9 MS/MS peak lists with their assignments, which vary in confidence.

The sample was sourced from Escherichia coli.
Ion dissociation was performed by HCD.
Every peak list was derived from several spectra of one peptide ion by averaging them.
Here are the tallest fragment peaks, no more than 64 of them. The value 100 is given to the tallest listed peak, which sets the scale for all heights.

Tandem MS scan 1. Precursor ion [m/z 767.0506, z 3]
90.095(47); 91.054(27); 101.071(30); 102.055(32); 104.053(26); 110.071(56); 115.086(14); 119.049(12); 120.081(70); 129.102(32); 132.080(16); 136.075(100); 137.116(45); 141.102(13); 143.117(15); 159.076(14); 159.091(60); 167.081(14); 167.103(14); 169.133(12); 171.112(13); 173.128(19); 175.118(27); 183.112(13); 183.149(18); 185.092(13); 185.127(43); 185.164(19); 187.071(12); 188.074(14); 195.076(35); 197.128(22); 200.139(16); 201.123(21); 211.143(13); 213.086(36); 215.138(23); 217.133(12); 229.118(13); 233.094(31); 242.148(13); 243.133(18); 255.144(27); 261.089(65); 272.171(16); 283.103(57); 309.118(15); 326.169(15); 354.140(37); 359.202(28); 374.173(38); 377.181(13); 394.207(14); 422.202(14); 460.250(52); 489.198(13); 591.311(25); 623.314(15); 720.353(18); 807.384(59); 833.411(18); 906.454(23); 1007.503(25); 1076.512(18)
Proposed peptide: MELVLK[Deamidated]DAQ[Deamidated]SALTVSETTFGR[Deamidated]
Chance of being right: 0.60
Other possibilities: none found
Annotated peaks:
b2+ 261.089
b3+ 374.173
y1-NH3+ 159.076
a2+ 233.094
E immonium 102.055
M immonium 104.053
F immonium 120.081

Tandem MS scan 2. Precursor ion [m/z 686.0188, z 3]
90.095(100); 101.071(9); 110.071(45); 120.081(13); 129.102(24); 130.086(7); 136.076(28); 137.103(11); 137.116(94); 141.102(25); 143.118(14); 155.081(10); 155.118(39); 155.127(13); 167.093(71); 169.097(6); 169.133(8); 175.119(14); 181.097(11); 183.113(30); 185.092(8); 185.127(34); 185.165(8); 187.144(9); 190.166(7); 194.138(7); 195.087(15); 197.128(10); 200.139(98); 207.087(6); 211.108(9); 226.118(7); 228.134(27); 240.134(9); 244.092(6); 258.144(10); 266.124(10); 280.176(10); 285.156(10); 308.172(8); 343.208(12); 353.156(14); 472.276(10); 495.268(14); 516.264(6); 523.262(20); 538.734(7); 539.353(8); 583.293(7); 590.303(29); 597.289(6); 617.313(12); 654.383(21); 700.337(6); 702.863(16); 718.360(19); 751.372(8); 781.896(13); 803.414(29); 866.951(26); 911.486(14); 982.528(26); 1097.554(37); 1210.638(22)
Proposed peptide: NIGISAH[Carbamidomethyl]IDAGK[Carbamidomethyl]TTTTER[Carbamidomethyl]
Chance of being right: 0.45
Other possibilities: NIGISAH[Carbamidomethyl]IDAGKTTTTE[Carbamidomethyl]R[Carbamidomethyl] (prob. 0.05); NIGISAH[Carbamidomethyl]ID[Carbamidomethyl]AGKTTTTER[Carbamidomethyl] (prob. 0.05)
Annotated peaks (best match):
y2++ 181.097
y10++ 597.289
b2+ 228.134
b3+ 285.156
y8-H2O++ 495.268
b2-NH3+ 211.108
b10-H2O++ 516.264
a2+ 200.139
H immonium 110.071

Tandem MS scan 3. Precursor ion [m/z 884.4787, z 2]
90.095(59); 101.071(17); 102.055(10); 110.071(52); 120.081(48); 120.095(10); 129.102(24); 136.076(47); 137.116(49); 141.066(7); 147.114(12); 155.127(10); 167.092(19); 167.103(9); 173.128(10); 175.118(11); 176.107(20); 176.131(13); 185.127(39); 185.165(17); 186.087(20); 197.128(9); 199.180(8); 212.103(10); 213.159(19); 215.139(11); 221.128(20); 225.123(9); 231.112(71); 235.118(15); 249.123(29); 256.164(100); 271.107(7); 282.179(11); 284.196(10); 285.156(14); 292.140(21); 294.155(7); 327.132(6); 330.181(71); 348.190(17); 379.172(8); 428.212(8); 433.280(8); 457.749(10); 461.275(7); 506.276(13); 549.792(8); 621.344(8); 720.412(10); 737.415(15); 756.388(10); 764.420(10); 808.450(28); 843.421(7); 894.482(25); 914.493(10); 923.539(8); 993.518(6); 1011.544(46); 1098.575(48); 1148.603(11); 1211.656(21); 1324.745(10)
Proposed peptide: FTVLISPH[Carbamidomethyl]VNK[Carbamidomethyl]DAR[Carbamidomethyl]
Chance of being right: 0.45
Other possibilities: FTVLISPH[Carbamidomethyl]VNKD[Carbamidomethyl]AR[Carbamidomethyl] (prob. 0.10); FTVLISPHVNK[Carbamidomethyl]D[Carbamidomethyl]AR[Carbamidomethyl] (prob. 0.05)
Annotated peaks (best match):
b2+ 249.123
b3+ 348.190
b4+ 461.275
y7-NH3+ 993.518
b2-H2O+ 231.112
b3-H2O+ 330.181
b10-NH3+ 1148.603
a2+ 221.128
a4+ 433.280
internal-SPH[Carbamidomethyl] 379.172
H immonium 110.071
F immonium 120.081

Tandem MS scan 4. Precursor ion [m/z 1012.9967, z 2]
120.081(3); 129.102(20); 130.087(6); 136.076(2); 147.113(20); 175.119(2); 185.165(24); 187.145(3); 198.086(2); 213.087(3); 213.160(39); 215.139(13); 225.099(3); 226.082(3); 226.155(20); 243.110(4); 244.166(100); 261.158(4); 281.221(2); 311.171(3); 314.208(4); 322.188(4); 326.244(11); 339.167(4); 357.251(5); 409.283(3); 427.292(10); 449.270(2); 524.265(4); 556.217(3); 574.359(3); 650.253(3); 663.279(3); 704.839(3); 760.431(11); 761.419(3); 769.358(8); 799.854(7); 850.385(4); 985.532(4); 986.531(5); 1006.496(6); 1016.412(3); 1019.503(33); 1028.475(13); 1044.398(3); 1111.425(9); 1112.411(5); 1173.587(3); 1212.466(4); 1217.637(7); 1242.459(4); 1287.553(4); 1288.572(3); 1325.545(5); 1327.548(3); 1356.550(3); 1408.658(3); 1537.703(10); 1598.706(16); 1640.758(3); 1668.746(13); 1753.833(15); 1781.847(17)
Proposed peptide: LVITPVDGSDPYEEMIPK plus a sodium ion in place of a proton (+21.982 Da), site not determined
Chance of being right: 0.99
Other possibilities: none found
Organism: Escherichia coli
Annotated peaks:
y1+ 147.113
y2+ 244.166
y3+ 357.251
y8+ 1006.496
y14+ 1598.706
y14++ 799.854
y15++ 850.385
b2+ 213.160
b3+ 326.244
b4+ 427.292
b7+ 760.431
b10+ 1019.503
b13+ 1408.658
b14+ 1537.703
b15+ 1668.746
b16+ 1781.847
y1-H2O+ 129.102
y1-NH3+ 130.087
y2-H2O+ 226.155
b4-H2O+ 409.283
a2+ 185.165
a15+ 1640.758
a16+ 1753.833
internal-IT-CO 187.145
internal-DP 213.087
internal-IT 215.139
internal-VIT 314.208
internal-PYEEM 650.253
Y immonium 136.076

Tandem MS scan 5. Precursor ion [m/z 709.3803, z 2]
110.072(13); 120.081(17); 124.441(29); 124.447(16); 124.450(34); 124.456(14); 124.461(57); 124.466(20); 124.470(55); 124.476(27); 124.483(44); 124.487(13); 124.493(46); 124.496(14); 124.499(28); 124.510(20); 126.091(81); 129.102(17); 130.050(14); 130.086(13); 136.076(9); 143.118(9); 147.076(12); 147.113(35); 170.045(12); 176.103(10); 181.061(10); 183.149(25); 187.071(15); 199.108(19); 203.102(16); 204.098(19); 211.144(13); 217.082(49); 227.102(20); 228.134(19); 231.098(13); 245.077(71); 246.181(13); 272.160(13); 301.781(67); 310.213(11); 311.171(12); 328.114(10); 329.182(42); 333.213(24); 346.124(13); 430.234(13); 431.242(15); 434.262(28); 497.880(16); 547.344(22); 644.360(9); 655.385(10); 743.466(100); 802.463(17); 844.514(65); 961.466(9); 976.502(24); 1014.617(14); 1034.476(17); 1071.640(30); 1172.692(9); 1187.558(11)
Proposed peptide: DETGK[Carbamyl]TPVLTSVK
Chance of being right: 0.99
Other possibilities: none found
Cleavages seen: 9 of 12
Organism: Escherichia coli
Residues the ladder does not order: D1-E2, G4-K5, P7-V8
Annotated peaks:
y1+ 147.113
y2+ 246.181
y3+ 333.213
y4+ 434.262
y5+ 547.344
y7+ 743.466
y8+ 844.514
b2+ 245.077
b3+ 346.124
y1-H2O+ 129.102
y1-NH3+ 130.086
b3-H2O+ 328.114
a2+ 217.082
internal-PVL 310.213

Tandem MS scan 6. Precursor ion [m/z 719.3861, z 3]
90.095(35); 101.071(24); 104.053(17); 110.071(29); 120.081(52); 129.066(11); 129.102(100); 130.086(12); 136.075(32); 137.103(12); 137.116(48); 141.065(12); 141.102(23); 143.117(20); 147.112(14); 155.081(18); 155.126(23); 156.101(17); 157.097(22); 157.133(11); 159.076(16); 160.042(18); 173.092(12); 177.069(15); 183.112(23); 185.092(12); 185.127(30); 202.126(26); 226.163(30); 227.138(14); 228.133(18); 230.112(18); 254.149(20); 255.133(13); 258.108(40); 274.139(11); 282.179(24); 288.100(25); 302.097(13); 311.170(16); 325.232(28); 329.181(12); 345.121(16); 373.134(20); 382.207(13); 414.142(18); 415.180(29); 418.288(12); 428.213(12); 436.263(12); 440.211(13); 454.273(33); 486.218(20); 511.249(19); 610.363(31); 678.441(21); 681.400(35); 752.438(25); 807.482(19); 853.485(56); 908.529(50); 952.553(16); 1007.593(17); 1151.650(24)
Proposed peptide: FGSIGTRDIADAVTAAGVEVAK[Label:13C(6)15N(2)]
Chance of being right: 0.90
Other possibilities: none found
Cleavages seen: 9 of 21
Organism: Escherichia coli
Residues the ladder does not order: F1-A12, G17-V18
Annotated peaks:
y1+ 155.126
y2+ 226.163
y3+ 325.232
y4+ 454.273
y6+ 610.363
y7+ 681.400
y8+ 752.438
y9+ 853.485
y10+ 952.553
y1-H2O+ 137.116
y4-H2O+ 436.263
internal-AGV 228.133
internal-ADA 258.108
internal-DIAD 415.180
F immonium 120.081

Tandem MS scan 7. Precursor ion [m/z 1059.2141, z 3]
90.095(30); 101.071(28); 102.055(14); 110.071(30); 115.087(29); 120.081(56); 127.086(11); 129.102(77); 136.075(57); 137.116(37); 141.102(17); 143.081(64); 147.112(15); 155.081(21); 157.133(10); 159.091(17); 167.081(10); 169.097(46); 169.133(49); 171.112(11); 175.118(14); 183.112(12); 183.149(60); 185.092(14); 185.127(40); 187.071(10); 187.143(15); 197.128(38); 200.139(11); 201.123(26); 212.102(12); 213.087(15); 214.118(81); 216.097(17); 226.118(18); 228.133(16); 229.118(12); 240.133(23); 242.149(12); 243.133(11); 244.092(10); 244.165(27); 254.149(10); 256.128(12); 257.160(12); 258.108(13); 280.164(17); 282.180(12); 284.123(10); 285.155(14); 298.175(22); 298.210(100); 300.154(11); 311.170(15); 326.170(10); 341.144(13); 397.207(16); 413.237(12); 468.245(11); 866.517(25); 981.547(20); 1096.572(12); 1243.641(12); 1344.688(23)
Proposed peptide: AAAAPVTGPLADDPIQETITFDDFAK[Label:13C(6)15N(2)]VDLR[Label:13C(6)15N(4)]
Chance of being right: 0.90
Other possibilities: none found
Cleavages seen: 11 of 29
Organism: Escherichia coli
Residues the ladder does not order: P5-I19, F24-V27
Annotated peaks:
y1+ 185.127
y2+ 298.210
y3+ 413.237
y7+ 866.517
y8+ 981.547
y9+ 1096.572
y10+ 1243.641
y11+ 1344.688
b2+ 143.081
b3+ 214.118
b4+ 285.155
a2+ 115.087
a4+ 257.160
internal-AAP 240.133
internal-TGP 256.128
internal-PVT-H2O 280.164
internal-PLA 282.180
internal-PVT 298.175
internal-LAD 300.154
internal-AAAP 311.170
internal-DPI 326.170
internal-PLAD 397.207
internal-PIQE 468.245
Q immonium 101.071
E immonium 102.055
F immonium 120.081

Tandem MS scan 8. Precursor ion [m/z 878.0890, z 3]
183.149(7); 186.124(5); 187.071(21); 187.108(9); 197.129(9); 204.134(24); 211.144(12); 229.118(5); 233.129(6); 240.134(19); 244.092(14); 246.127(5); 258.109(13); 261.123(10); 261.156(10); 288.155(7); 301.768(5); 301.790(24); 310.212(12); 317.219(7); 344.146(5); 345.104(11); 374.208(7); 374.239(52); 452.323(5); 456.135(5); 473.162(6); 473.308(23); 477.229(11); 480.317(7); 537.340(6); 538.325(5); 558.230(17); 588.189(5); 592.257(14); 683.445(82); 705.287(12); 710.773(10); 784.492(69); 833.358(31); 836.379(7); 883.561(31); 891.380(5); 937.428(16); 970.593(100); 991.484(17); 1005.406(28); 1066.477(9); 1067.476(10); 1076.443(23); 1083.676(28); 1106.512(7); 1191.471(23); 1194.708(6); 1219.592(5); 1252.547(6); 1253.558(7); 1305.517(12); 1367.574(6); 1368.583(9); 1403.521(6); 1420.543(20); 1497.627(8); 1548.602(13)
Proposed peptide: DAAYHFQGDADNDQ[Deamidated]LSVTPLVGLGK
Chance of being right: 0.98
Other possibilities: none found
Cleavages seen: 18 of 24
Organism: Escherichia coli
Residues the ladder does not order: D1-A2, Y4-H5, F6-Q7, G8-D9, P19-L20, G24-K25
Annotated peaks:
y2+ 204.134
y3+ 317.219
y4+ 374.239
y5+ 473.308
y7+ 683.445
y8+ 784.492
y9+ 883.561
y10+ 970.593
y11+ 1083.676
b2+ 187.071
b3+ 258.109
b5+ 558.230
b7+ 833.358
b9+ 1005.406
b10+ 1076.443
b11+ 1191.471
b12+ 1305.517
b13+ 1420.543
b13++ 710.773
y2-H2O+ 186.124
y2-NH3+ 187.108
y12-H2O+ 1194.708
b6-H2O++ 344.146
b13-NH3+ 1403.521
internal-PL-CO 183.149
internal-PL 211.144
internal-GDA 244.092
internal-SVT 288.155
internal-PLV 310.212
internal-DND 345.104
internal-PLVGL 480.317
internal-PLVGLG 537.340

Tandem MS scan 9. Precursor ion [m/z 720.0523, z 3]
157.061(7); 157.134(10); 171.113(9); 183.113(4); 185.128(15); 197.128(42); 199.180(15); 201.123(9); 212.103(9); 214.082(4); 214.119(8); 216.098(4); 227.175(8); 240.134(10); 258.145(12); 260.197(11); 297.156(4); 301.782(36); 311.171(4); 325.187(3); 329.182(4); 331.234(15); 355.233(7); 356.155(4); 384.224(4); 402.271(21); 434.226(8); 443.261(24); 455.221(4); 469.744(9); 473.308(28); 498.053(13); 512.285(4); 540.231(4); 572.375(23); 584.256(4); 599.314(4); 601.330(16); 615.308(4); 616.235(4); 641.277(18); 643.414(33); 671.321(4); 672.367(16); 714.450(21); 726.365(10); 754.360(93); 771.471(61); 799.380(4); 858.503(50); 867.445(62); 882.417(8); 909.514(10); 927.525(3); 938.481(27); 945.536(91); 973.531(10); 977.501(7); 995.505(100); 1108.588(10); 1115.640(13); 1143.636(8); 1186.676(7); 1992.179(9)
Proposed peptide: LM[Carbamidomethyl]EEEGILAGISSGAAVAAALK
Chance of being right: 0.40
Other possibilities: [Carbamidomethyl]-LMEEEGILAGISSGAAVAAALK (prob. 0.40); LMEE[Carbamidomethyl]EGILAGISSGAAVAAALK (prob. 0.05); LMEEE[Carbamidomethyl]GILAGISSGAAVAAALK (prob. 0.05)
Organism: Escherichia coli
Annotated peaks (best match):
y2+ 260.197
y3+ 331.234
y4+ 402.271
y5+ 473.308
y6+ 572.375
y7+ 643.414
y8+ 714.450
y9+ 771.471
y10+ 858.503
y11+ 945.536
y13+ 1115.640
y14+ 1186.676
y11-H2O+ 927.525
internal-AAA 214.119
internal-SGA 216.098
internal-GIS-H2O 240.134
internal-GIS 258.145
internal-AGIS 329.182
internal-GILA 355.233